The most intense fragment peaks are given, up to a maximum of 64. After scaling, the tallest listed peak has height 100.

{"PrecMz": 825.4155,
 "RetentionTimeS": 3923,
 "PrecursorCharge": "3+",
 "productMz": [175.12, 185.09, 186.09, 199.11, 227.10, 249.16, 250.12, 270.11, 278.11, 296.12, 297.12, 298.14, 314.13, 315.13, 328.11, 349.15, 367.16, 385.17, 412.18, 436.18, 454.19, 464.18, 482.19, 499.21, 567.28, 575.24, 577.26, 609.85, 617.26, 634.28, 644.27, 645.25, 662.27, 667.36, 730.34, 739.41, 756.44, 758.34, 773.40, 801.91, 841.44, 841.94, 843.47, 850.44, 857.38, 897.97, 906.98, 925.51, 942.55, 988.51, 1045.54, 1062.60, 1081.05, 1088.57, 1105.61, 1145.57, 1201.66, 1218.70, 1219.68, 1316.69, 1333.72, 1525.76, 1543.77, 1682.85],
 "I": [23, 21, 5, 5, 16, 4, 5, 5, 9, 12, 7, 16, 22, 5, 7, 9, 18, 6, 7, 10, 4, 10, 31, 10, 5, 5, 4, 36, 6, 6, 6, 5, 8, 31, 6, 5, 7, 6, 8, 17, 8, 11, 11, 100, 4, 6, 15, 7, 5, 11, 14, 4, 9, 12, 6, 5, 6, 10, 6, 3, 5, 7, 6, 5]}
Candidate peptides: {"SPEANYLPGPDDIYVSPSQIRR": "99%"}
Modifications: none; Molecular formula: C109H168N30O36; Share of listed intensity explained: 87%; Protein: Transcription termination factor Rho (rho, N0BBI6); Protein positions: 67-88; Measured neutral mass: 2473.225 Da; Stretches of unproven order: S1-P2, P10-D11, P17-R21
Peaks accounted for: 175.12 = y1 | 185.09 = b2 | 186.09 = internal AN | 199.11 = internal PE-CO | 227.10 = internal PE | 250.12 = internal NY-CO | 270.11 = internal GPD | 278.11 = internal NY | 296.12 = b3-H2O | 298.14 = internal PEA | 314.13 = b3 | 328.11 = internal PDD | 349.15 = internal ANY | 367.16 = b4-H2O | 385.17 = b4 | 412.18 = internal PEAN | 482.19 = b5-NH3 | 499.21 = b5 | 575.24 = internal PEANY | 609.85 = y10²⁺ | 634.28 = a6 | 644.27 = b6-H2O | 645.25 = b6-NH3 | 662.27 = b6 | 667.36 = y11²⁺ | 739.41 = y6-NH3 | 756.44 = y6 | 758.34 = b7-NH3 | 773.40 = y13²⁺ | 801.91 = y14²⁺ | 841.44 = y15-H2O²⁺ | 841.94 = y15-NH3²⁺ | 843.47 = y7 | 850.44 = y15²⁺ | 897.97 = y16-H2O²⁺ | 906.98 = y16²⁺ | 925.51 = y8-NH3 | 942.55 = y8 | 988.51 = y17²⁺ | 1045.54 = y18²⁺ | 1081.05 = y19²⁺ | 1088.57 = y9-NH3 | 1105.61 = y9 | 1145.57 = y20²⁺ | 1201.66 = y10-NH3 | 1218.70 = y10 | 1316.69 = y11-NH3 | 1333.72 = y11 | 1682.85 = y15-NH3

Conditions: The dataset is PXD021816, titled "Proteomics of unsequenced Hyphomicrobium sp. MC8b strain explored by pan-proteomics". This one is from Hyphomicrobium sp. MC8b. Sample conditions: strain: MC8b; material: cells; medium: mineral minimal medium; time: exponential phase; genome: PRJEB40967. Protease for the digest: trypsin. What were the spectra measured on? Q Exactive HF.